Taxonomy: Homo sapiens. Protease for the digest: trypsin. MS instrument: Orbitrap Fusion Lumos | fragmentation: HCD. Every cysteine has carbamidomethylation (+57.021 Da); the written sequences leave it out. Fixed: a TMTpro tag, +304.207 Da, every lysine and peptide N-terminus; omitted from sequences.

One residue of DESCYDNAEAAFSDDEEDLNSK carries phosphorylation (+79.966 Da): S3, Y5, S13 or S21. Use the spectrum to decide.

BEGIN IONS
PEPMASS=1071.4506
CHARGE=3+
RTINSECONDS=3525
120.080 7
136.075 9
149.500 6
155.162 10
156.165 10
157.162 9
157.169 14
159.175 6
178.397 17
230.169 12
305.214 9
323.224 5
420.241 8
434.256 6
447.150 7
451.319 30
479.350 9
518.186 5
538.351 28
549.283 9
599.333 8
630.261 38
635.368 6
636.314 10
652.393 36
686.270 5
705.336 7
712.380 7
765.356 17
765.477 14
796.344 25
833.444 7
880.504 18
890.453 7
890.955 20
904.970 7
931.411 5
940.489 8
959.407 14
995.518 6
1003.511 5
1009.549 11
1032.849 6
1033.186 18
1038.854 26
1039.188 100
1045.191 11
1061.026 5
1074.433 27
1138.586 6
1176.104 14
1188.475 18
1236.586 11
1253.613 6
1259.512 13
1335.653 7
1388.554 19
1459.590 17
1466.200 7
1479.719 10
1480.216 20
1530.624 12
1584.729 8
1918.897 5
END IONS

Ion(s) b_6 at 1074.433, b_7 at 1188.475 and b_10 at 1459.590: match for S13, no match for Y5. ion(s): y_2 at 538.351, y_3 at 652.393 and y_5 at 880.504 | fits: S13 | does not fit: S21. With the modification on S13 there is a fit to b_4 at 796.344, b_6 at 1074.433 and b_7 at 1188.475; with it on S3 there is not. The site is S13, that is, DESCYDNAEAAFS(ph)DDEEDLNSK.

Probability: 0.99
Matched peaks:
m/z 652.393: y_3
m/z 451.319: y_1
m/z 538.351: y_2
m/z 1074.433: b_6
m/z 796.344: b_4
m/z 1388.554: b_9
m/z 1188.475: b_7
m/z 880.504: y_5
m/z 1459.590: b_10
m/z 765.477: y_4
m/z 959.407: b_5
m/z 1259.512: b_8
m/z 1530.624: b_11
m/z 1236.586: y_8-NH3
m/z 1009.549: y_6
m/z 636.314: b_3
m/z 549.283: b_2
m/z 305.214: whole tag
m/z 136.075: imm(Y)
m/z 420.241: b_1
m/z 1584.729: y_11-H3PO4
m/z 120.080: imm(F)
m/z 635.368: y_3-NH3
m/z 1138.586: y_7
m/z 1253.613: y_8
m/z 931.411: a_5